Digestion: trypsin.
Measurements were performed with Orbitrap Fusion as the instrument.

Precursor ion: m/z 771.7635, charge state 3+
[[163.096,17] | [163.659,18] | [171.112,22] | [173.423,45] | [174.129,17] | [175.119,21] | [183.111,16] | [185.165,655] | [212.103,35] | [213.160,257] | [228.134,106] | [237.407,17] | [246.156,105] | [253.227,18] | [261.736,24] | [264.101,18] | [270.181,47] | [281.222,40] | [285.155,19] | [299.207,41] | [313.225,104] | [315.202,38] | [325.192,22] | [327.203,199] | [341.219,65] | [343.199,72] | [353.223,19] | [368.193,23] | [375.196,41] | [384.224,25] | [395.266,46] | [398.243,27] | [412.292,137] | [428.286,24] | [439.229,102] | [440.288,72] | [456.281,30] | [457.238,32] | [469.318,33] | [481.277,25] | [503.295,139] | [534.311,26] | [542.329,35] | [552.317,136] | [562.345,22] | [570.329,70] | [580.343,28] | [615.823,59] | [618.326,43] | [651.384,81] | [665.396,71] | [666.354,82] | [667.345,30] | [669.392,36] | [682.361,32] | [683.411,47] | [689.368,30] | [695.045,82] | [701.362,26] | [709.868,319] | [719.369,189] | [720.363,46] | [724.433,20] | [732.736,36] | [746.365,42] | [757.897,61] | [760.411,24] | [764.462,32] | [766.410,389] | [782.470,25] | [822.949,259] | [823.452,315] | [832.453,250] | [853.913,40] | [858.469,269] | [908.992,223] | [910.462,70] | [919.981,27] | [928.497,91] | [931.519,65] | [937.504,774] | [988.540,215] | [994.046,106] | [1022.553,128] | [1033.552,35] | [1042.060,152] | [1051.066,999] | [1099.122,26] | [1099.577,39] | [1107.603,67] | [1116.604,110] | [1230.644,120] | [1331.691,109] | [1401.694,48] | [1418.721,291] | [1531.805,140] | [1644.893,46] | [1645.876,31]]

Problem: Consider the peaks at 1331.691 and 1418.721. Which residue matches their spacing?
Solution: Here the gap is 87.030, a match for serine (S) with its residue mass of 87.032.

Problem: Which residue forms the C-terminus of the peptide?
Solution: R = arginine.

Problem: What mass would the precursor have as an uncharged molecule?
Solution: A neutral mass of 2312.269 Da follows from (m/z − 1.00728) × 3.

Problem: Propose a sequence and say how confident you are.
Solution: VLGGLGTAIISTNQGVITDKEAR
Confidence: very strong
Runners-up: none in contention

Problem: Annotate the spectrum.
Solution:
  175.12 y1
  246.16 y2
  375.20 y3
  503.30 y4
  618.33 y5
  719.37 y6
  832.45 y7
  931.52 y8
  988.54 y9
  1116.60 y10
  1230.64 y11
  615.82 y11++
  1331.69 y12
  666.35 y12++
  1418.72 y13
  709.87 y13++
  1531.81 y14
  766.41 y14++
  1644.89 y15
  822.95 y15++
  858.47 y16++
  908.99 y17++
  937.50 y18++
  994.05 y19++
  1022.55 y20++
  1051.07 y21++
  1107.60 y22++
  213.16 b2
  270.18 b3
  327.20 b4
  440.29 b5
  669.39 b8
  782.47 b9
  701.36 y6-H2O
  1099.58 y10-NH3
  1401.69 y13-NH3
  757.90 y14-NH3++
  928.50 y18-H2O++
  1042.06 y21-H2O++
  580.34 b7-H2O
  651.38 b8-H2O
  764.46 b9-H2O
  185.17 a2
  299.21 a4
  412.29 a5
  171.11 int(LG)
  228.13 int(LGG)
  285.16 int(QGV)
  341.22 int(LGGL)
  343.20 int(LGTA)
  398.24 int(QGVI)
  823.45 y15++ M+1